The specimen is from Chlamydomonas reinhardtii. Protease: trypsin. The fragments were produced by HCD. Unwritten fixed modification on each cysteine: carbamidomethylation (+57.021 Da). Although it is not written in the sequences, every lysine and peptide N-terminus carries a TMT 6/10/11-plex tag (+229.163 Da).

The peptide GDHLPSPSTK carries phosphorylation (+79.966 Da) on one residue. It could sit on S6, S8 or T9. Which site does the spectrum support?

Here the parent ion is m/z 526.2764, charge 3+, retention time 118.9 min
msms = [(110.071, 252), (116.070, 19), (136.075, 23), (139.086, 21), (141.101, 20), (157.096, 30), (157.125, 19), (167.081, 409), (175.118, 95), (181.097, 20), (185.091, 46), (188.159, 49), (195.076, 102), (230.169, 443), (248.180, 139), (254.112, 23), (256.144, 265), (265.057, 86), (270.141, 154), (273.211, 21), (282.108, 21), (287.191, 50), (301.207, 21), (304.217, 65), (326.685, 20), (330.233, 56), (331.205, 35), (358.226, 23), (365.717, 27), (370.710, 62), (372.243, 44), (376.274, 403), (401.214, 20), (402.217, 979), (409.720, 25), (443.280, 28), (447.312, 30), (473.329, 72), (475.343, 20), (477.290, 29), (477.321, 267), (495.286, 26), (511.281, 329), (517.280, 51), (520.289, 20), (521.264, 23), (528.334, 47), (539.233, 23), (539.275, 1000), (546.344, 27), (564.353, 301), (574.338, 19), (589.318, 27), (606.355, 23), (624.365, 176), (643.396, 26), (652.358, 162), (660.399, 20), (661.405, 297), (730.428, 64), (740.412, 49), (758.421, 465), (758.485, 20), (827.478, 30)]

For y4^2 at 331.205, y3 at 564.353 and y4 at 661.405, S6 gives a match and placement on S8 gives none. Ion(s) y2 at 477.321, y3 at 564.353 and y4 at 661.405: match for S6, no match for T9. The site is S6: GDHLPS(ph)PSTK.

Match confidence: almost certain, 99%
Fragment assignments: y1 (376.27); y2 (477.32); y3 (564.35); y4 (661.41); y4^2 (331.21); b1 (287.19); b2 (402.22); b3 (539.28); b3^2 (270.14); b4 (652.36); b4^2 (326.69); y3-18 (546.34); y4-18 (643.40); y5-98 (730.43); y5-98^2 (365.72); y6-98 (827.48); b3-18 (521.26); b6-98^2 (409.72); a3 (511.28); a4 (624.37); internal PS-28 (157.10); internal PS-18 (167.08); internal PS (185.09); internal PS(ph) (265.06); imm H (110.07); intact tag (230.17)